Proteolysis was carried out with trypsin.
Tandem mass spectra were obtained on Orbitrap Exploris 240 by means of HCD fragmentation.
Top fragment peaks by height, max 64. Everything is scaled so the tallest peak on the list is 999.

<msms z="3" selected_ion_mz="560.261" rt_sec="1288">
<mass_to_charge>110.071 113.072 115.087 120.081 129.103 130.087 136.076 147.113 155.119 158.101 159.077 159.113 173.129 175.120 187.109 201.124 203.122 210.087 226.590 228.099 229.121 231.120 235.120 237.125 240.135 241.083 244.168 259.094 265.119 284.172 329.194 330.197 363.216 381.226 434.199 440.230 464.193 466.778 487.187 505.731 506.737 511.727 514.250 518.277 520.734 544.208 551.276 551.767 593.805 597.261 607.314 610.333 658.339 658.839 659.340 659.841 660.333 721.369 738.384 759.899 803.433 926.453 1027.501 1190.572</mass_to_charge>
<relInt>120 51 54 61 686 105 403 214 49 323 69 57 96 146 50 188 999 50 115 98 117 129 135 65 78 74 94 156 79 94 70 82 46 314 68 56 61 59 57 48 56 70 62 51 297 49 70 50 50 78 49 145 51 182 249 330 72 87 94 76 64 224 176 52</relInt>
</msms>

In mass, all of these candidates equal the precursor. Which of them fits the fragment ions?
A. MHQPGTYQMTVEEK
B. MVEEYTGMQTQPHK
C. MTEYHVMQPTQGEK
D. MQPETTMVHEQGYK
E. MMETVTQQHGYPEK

B = MVEEYTGMQTQPHK.

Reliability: very strong, 99%
Peak assignments: 110.071: imm(H) | 129.103: y1-H2O | 130.087: y1-NH3 | 136.076: imm(Y) | 147.113: y1 | 203.122: a2 | 284.172: y2 | 363.216: y3-H2O | 381.226: y3 | 514.250: y9(2+) | 610.333: y5 | 721.369: y6-NH3 | 738.384: y6 | 926.453: y8 | 1027.501: y9 | 1190.572: y10